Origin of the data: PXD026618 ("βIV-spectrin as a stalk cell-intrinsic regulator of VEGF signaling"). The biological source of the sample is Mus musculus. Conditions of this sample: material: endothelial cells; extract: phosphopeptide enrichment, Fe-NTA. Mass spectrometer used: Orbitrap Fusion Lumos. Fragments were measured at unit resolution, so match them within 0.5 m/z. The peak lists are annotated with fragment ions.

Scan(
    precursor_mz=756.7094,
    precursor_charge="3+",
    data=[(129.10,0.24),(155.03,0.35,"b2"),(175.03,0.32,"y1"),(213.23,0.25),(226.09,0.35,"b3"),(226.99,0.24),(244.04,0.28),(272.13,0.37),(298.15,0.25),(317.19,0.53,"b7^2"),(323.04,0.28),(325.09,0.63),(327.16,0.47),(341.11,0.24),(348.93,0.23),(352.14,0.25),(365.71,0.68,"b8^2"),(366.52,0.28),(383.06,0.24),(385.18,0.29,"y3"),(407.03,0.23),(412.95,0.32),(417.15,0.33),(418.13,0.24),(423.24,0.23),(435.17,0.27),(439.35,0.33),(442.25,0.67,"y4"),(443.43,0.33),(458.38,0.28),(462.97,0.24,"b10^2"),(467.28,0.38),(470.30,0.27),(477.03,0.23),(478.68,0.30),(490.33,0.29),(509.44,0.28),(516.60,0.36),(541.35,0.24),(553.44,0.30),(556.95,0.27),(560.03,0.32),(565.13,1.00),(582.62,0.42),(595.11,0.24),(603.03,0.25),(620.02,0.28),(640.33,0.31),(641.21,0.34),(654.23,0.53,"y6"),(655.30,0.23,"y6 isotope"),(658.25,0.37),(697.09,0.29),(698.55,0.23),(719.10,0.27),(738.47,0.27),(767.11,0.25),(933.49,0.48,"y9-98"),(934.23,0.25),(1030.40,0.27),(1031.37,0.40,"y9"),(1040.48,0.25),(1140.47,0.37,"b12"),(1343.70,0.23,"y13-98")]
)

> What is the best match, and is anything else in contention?
GPAGRPPPPPDTPPLS(+79.97)PDGPLR
How sure: 0.99
Other candidates: n/a